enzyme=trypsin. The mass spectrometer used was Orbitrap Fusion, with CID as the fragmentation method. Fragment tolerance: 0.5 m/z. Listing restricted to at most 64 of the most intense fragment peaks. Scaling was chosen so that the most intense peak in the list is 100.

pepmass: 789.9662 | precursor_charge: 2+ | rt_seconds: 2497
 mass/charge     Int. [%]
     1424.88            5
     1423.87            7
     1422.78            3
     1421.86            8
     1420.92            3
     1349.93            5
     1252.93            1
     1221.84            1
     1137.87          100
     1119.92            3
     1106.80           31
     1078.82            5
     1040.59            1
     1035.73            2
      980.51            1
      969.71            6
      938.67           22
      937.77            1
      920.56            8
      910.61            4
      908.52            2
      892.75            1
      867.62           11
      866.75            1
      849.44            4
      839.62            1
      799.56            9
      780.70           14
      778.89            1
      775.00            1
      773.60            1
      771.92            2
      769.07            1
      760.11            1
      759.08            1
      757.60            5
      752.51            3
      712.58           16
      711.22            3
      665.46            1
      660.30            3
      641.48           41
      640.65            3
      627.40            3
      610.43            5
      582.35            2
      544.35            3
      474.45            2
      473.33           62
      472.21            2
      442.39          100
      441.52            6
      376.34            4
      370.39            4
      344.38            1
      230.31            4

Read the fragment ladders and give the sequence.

Neutral mass 1577.918 Da (precursor m/z 789.9662, 2+).

Beginning at water plus a proton (19.018), read the y ions from the C-terminus:
y1 376.34: +357.32 = K(+229.16)
y2 473.33: +96.99 = P
y3 544.35: +71.02 = A
y4 641.48: +97.13 = P
y5 712.58: +71.10 = A
y6 799.56: +86.98 = S
y 969.71: +170.15 = a gap that could be A + V, or G + L/I
y 1137.87: +168.16 = a gap that could be A + P
From the final y ion to the whole peptide (MH+): 441.06 = a gap that could be D + P, or L/I + V, after taking off the terminal +229.16

Beginning at a proton (1.007), read the b ions from the N-terminus:
b2 442.39: +441.38 = a gap that could be D + P, or L/I + V, after taking off the terminal +229.16
b4 610.43: +168.04 = a gap that could be A + P
b 780.70: +170.27 = a gap that could be A + V, or G + L/I
b 867.62: +86.92 = S
b 938.67: +71.05 = A
b 1035.73: +97.06 = P
b 1106.80: +71.07 = A
The gap from the last b ion to the whole peptide (MH+, less water) is 454.11, which corresponds to a gap that could be K(+229.16) + P

That gives (441.38 Da)(168.04 Da)(170.27 Da)SAPAPK[TMT6plex]; these steps do not settle the rest.

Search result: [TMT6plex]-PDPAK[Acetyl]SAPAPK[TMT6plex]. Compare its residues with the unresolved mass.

The gap of 441.38 is [TMT6plex]-PD, calculated 441.243.
The gap of 168.04 is PA, calculated 168.090.
The gap of 170.27 is K[Acetyl], calculated 170.106.
Whole peptide: calculated 1577.918 Da, measured 1577.918.

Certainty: 99%
Marked peaks:
m/z 376.34: y1+
m/z 442.39: b2+
m/z 473.33: y2+
m/z 474.45: y2+ iso1
m/z 544.35: y3+
m/z 582.35: a4+
m/z 610.43: b4+
m/z 641.48: y4+
m/z 712.58: y5+
m/z 752.51: a5+
m/z 780.70: b5+
m/z 799.56: y6+
m/z 849.44: b6-H2O+
m/z 867.62: b6+
m/z 910.61: a7+
m/z 920.56: b7-H2O+
m/z 938.67: b7+
m/z 969.71: y7+
m/z 1035.73: b8+
m/z 1078.82: a9+
m/z 1106.80: b9+
m/z 1119.92: y9-H2O+
m/z 1137.87: y9+